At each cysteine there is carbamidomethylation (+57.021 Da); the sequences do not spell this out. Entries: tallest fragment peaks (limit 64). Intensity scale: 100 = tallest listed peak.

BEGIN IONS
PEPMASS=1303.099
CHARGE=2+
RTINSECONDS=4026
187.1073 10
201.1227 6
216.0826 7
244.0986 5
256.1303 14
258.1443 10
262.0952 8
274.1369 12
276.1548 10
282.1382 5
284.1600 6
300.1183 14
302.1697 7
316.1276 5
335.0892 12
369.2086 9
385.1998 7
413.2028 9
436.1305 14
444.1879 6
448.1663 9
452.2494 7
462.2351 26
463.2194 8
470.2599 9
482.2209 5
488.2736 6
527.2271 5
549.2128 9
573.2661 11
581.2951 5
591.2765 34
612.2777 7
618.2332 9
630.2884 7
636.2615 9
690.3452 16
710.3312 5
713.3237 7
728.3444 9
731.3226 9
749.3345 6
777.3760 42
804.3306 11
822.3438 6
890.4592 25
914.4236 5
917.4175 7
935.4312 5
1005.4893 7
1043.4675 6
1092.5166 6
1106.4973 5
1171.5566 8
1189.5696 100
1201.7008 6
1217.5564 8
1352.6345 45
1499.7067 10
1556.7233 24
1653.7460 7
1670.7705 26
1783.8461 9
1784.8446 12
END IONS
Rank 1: no reliable match

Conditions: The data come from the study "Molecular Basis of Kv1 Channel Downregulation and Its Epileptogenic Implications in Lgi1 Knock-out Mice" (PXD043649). The sample was prepared from Mus musculus. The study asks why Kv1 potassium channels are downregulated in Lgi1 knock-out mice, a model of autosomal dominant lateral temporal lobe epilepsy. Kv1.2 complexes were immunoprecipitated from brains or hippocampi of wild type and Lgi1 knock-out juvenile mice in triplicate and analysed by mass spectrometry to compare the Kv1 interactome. The sample: extract: anti-Kv1.2 immunoprecipitate (CHAPS-solubilised). Protein digestion was performed with trypsin. Run on Q Exactive.